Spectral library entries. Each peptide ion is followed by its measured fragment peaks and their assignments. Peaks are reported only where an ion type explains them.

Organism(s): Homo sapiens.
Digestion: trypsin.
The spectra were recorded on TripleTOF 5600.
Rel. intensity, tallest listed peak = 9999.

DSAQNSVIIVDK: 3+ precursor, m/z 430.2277
175.0705 [1323] <a2>
185.0556 [1454] <b2-18>
262.1396 [2962] <y2>
361.2122 [4070] <y3>
402.1611 [1654] <b4>
474.2875 [3343] <y4>
516.1973 [1143] <b5>
585.2308 [3454] <b6-18>
587.3772 [9999] <y5>
603.2275 [2018] <b6>
685.2789 [1139] <b7-17>
686.4464 [2381] <y6>
ID confidence: almost certain, 99%

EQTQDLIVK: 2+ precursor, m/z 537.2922
84.0796 [1609] <immonium K-17>
86.0985 [1880] <immonium L/I>
147.1113 [2357] <y1>
240.0975 [5678] <b2-18>
246.1778 [4652] <y2>
341.1456 [1504] <b3-18>
359.2698 [4137] <y3>
472.3484 [2432] <y4>
584.2358 [2837] <b5-18>
587.3769 [6092] <y5>
697.3123 [3116] <b6-18>
698.4028 [2256] <y6-17>
715.4337 [3862] <y6>
816.4799 [9999] <y7>
927.4913 [2263] <b8>
ID confidence: almost certain, 99%